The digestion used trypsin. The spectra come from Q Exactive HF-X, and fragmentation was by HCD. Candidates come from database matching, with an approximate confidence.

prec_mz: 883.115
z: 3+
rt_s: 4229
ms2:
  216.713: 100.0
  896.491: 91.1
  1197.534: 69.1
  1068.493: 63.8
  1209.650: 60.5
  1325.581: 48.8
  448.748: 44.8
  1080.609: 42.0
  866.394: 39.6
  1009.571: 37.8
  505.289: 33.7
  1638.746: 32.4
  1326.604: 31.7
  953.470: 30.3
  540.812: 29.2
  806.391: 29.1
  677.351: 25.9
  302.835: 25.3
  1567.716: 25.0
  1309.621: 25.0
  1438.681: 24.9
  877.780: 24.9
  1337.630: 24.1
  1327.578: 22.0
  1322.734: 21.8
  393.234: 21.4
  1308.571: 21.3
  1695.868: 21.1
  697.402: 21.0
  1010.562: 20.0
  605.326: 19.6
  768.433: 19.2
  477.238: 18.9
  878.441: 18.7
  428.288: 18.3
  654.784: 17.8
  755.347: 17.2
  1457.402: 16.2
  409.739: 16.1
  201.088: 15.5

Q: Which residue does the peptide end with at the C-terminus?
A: Arginine (R)

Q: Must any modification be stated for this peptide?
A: No, none to report.

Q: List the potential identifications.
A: VARELQAQIAELQEDFESEKASR - 99%

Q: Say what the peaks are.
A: 201.088 [internal AE] | 448.748 [b8(2+)] | 477.238 [y8(2+)] | 505.289 [b9(2+)] | 540.812 [b10(2+)] | 605.326 [b11(2+)] | 654.784 [y11-NH3(2+)] | 677.351 [y6] | 697.402 [b6] | 768.433 [b7] | 806.391 [y7] | 896.491 [b8] | 953.470 [y8] | 1009.571 [b9] | 1068.493 [y9] | 1080.609 [b10] | 1197.534 [y10] | 1209.650 [b11] | 1308.571 [y11-NH3] | 1322.734 [b12] | 1325.581 [y11] | 1438.681 [y12] | 1567.716 [y13] | 1638.746 [y14]

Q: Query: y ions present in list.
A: y6, y7, y8, y9, y10, y11, y12, y13 and y14.

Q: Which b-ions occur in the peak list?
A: b6, b7, b8, b9, b10, b11 and b12.

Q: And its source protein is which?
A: Myosin-10 (Myh10, Q61879), residues 1112 to 1134.